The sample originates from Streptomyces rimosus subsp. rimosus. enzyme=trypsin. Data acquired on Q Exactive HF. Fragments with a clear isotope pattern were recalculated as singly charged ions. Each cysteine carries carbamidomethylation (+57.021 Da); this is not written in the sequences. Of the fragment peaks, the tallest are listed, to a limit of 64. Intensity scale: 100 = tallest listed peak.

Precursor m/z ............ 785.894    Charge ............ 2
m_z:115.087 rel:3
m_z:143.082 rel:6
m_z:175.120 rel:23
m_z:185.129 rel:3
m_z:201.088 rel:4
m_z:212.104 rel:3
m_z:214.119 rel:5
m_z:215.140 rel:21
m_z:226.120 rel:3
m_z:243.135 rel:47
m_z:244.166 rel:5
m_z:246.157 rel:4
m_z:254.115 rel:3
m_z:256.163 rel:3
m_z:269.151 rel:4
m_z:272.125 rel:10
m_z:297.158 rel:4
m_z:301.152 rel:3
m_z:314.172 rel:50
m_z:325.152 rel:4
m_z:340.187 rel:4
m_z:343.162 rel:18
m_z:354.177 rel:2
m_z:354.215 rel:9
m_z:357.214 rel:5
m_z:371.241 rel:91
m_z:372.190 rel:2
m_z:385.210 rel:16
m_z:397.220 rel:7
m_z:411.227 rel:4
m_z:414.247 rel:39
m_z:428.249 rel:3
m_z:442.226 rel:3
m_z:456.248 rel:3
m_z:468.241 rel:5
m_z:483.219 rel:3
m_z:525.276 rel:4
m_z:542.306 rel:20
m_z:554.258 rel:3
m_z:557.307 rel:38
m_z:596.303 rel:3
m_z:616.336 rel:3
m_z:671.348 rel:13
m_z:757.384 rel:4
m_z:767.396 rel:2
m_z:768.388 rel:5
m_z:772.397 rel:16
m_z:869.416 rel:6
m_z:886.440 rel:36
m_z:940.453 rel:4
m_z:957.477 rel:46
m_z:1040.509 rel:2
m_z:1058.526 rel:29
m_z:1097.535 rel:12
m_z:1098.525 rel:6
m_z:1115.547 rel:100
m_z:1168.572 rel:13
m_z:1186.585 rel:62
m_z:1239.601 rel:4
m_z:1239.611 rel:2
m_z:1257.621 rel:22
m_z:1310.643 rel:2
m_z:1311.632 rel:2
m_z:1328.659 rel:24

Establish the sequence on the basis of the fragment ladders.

The precursor at m/z 785.894 with charge 2+ has a neutral mass of 1569.773 Da.

y ions read from the C-terminal end; the starting point is water plus a proton (19.018):
y1 175.120: +156.102 = R
y2 246.157: +71.037 = A
y4 414.247: +168.090 = a gap, perhaps A + P
y5 542.306: +128.059 = Q
y6 671.348: +129.042 = E
y7 772.397: +101.049 = T
y8 886.440: +114.043 = N
y9 957.477: +71.037 = A
y10 1058.526: +101.049 = T
y11 1115.547: +57.021 = G
y12 1186.585: +71.038 = A
y13 1257.621: +71.036 = A
y14 1328.659: +71.038 = A
Gap from the last y ion to MH+: 242.12 = a gap, perhaps E + L/I, or K + N

b ions: N-terminus first, starting mass one proton (1.007):
b2 243.135: +242.128 = a gap, perhaps E + L/I, or K + N
b3 314.172: +71.037 = A
b4 385.210: +71.038 = A
b5 456.248: +71.038 = A

Putting the steps together: <242.128>AAAGTANTEQ<168.090>AR. This is not a full sequence.

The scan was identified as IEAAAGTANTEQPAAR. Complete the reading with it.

242.128 Da is IE, whose residues add up to 242.127.
168.090 Da is PA, whose residues add up to 168.090.
Its calculated mass is 1569.775 Da, and the precursor gives 1569.773.

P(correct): 99%
Assigned peaks: [(115.087, "int. AA-CO"), (143.082, "int. AA"), (175.120, "y_1"), (201.088, "int. EA"), (214.119, "int. AAA"), (215.140, "a_2"), (226.120, "int. QP"), (243.135, "b_2"), (246.157, "y_2"), (254.115, "int. EAA-H2O"), (272.125, "int. EAA"), (297.158, "int. QPA"), (301.152, "int. AAGT"), (314.172, "b_3"), (343.162, "int. EAAA"), (357.214, "a_4"), (385.210, "b_4"), (397.220, "y_4-NH3"), (414.247, "y_4"), (428.249, "a_5"), (456.248, "b_5"), (525.276, "y_5-NH3"), (542.306, "y_5"), (596.303, "b_7-H2O"), (671.348, "y_6"), (772.397, "y_7"), (869.416, "y_8-NH3"), (886.440, "y_8"), (940.453, "y_9-NH3"), (957.477, "y_9"), (1040.509, "y_10-H2O"), (1058.526, "y_10"), (1097.535, "y_11-H2O"), (1098.525, "y_11-NH3"), (1115.547, "y_11"), (1168.572, "y_12-H2O"), (1186.585, "y_12"), (1239.611, "y_13-H2O"), (1257.621, "y_13"), (1310.643, "y_14-H2O"), (1311.632, "y_14-NH3"), (1328.659, "y_14")]